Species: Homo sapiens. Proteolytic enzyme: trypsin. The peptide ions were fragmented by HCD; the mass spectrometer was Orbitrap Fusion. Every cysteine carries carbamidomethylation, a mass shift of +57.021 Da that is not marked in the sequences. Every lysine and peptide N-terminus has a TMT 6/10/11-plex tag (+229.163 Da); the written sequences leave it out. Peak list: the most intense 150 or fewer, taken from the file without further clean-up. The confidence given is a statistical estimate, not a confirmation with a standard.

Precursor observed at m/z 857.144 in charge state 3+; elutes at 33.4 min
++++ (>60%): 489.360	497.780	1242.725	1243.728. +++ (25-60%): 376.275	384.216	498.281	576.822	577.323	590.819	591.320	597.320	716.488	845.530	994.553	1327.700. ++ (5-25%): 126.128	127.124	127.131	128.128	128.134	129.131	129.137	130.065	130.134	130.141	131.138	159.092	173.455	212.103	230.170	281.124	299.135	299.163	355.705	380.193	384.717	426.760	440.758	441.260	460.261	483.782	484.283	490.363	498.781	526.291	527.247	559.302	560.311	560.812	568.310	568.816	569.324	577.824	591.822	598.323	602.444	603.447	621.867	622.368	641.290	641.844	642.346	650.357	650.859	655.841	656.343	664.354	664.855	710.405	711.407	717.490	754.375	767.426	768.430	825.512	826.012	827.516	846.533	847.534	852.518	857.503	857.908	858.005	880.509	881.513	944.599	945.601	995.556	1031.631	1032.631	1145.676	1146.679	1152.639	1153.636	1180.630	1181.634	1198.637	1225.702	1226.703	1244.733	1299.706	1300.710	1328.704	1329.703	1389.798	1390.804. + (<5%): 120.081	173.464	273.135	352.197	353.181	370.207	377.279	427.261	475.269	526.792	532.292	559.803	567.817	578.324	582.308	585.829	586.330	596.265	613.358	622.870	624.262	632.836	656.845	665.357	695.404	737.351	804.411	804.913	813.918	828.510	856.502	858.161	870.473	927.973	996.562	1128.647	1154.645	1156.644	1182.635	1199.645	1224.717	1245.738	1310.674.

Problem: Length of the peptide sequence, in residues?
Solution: A total of 18 residues.

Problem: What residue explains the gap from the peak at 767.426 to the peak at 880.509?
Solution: Delta = 113.083; match: leucine or isoleucine (L/I) (residue mass 113.084).

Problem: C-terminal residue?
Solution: Lysine, K.

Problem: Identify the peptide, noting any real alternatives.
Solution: TEHLGLNWFPNSVENILK
Match confidence: 99%

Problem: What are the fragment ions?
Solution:
120.08  Imm-F
126.13  reporter ion
127.12  reporter ion
127.13  reporter ion
128.13  reporter ion
128.13  reporter ion
129.13  reporter ion
129.14  reporter ion
130.13  reporter ion
130.14  reporter ion
131.14  reporter ion
159.09  Imm-W
212.10  int PN
230.17  intact tag
281.12  int PNS-18
299.14  int PNS
299.16  b(3)^2+
355.71  b(4)^2+
376.28  y(1)
377.28  y(1) isotope
380.19  int EHL
384.22  b(5)^2+
384.72  b(5)^2+ isotope
440.76  b(6)^2+
441.26  b(6)^2+ isotope
460.26  b(2)
489.36  y(2)
490.36  y(2) isotope
497.78  b(7)^2+
498.28  b(7)^2+ isotope
498.78  b(7)^2+ 2nd isotope
527.25  int PNSVE
582.31  b(8)-17^2+
590.82  b(8)^2+
591.32  b(8)^2+ isotope
591.82  b(8)^2+ 2nd isotope
597.32  b(3)
598.32  b(3) isotope
602.44  y(3)
603.45  y(3) isotope
613.36  y(9)-17^2+
621.87  y(9)^2+
622.37  y(9)^2+ isotope
622.87  y(9)^2+ 2nd isotope
641.29  int PNSVEN
655.84  b(9)-17^2+
656.34  b(9)-17^2+ isotope
656.85  b(9)-17^2+ 2nd isotope
664.35  b(9)^2+
664.86  b(9)^2+ isotope
665.36  b(9)^2+ 2nd isotope
695.40  y(10)^2+
710.41  b(4)
711.41  b(4) isotope
716.49  y(4)
717.49  y(4) isotope
767.43  b(5)
768.43  b(5) isotope
804.41  b(12)-18^2+
804.91  b(12)-18^2+ isotope
827.52  y(5)-18
845.53  y(5)
846.53  y(5) isotope
847.53  y(5) 2nd isotope
852.52  a(6)
880.51  b(6)
881.51  b(6) isotope
944.60  y(6)
945.60  y(6) isotope
994.55  b(7)
995.56  b(7) isotope
996.56  b(7) 2nd isotope
1031.63  y(7)
1032.63  y(7) isotope
1128.65  y(8)-17
1145.68  y(8)
1146.68  y(8) isotope
1152.64  a(8)
1153.64  a(8) isotope
1154.65  a(8) 2nd isotope
1180.63  b(8)
1181.63  b(8) isotope
1182.64  b(8) 2nd isotope
1224.72  y(9)-18
1225.70  y(9)-17
1226.70  y(9)-17 isotope
1242.73  y(9)
1243.73  y(9) isotope
1244.73  y(9) 2nd isotope
1245.74  y(9) 3rd isotope
1299.71  a(9)
1300.71  a(9) isotope
1310.67  b(9)-17
1327.70  b(9)
1328.70  b(9) isotope
1329.70  b(9) 2nd isotope
1389.80  y(10)
1390.80  y(10) isotope

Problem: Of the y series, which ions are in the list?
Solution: y1, y2, y3, y4, y5, y6, y7, y8, y9 and y10.

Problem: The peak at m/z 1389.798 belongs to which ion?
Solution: The identity of the m/z 1389.798 peak is y(10): the last 10 residues (FPNSVENILK), charge 1+.